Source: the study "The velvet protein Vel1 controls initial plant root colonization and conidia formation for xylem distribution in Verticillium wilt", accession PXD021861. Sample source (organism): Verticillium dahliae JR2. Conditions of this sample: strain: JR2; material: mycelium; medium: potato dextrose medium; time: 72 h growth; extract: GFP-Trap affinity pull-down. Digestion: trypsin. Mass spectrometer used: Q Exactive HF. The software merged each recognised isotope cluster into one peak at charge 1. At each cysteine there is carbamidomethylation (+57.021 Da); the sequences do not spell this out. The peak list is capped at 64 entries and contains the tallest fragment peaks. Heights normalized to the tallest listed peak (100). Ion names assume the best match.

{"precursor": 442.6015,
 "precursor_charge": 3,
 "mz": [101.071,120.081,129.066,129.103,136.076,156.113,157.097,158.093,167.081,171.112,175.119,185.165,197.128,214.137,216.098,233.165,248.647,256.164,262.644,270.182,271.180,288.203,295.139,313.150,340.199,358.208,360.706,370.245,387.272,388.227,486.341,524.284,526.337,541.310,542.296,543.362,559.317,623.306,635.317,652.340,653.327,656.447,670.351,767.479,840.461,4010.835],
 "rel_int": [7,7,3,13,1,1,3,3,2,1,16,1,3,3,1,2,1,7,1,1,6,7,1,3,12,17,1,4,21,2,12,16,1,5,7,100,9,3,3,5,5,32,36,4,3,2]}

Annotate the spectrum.
- y1 +R, 175.119
- y2 +L, 288.203
- y3 +V, 387.272
- y4 +V, 486.341
- y5 +G, 543.362
- y6 +I, 656.447
- b4, 358.208
- b6 +PS, 542.296
- b7 +Q, 670.351
- b9 +IG, 840.461
- y1-17, 158.093
- y2-17, 271.180
- y3-17, 370.245
- y5-17, 526.337
- y7-17, 767.479
- b4-18, 340.199
- b6-18, 524.284
- b6-18^2, 262.644
- b7-18, 652.340
- b7-17, 653.327
- int(GA), 129.066
- int(GV-28), 129.103
- int(GV), 157.097
- int(IG), 171.112
- int(SQ), 216.098
- int(GVV), 256.164
- int(IGV), 270.182
- int(PSQ-18), 295.139
- int(PSQ), 313.150
- imm. Q, 101.071

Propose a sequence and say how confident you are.
KGATPSQIGVVLR
P(correct): 99%
Other candidates: none

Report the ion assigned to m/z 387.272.
The m/z 387.272 peak is y3, meaning the last 3 residues (VLR), charge 1+.

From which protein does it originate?
Small ribosomal subunit protein uS15 N-terminal domain-containing protein (BJF96_g7501, A0A2J8EFI2), residues 43 to 55.

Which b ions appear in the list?
b4, b6, b7 and b9.

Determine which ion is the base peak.
m/z 543.362 is due to y5, that is, the last 5 residues (GVVLR), charge 1+.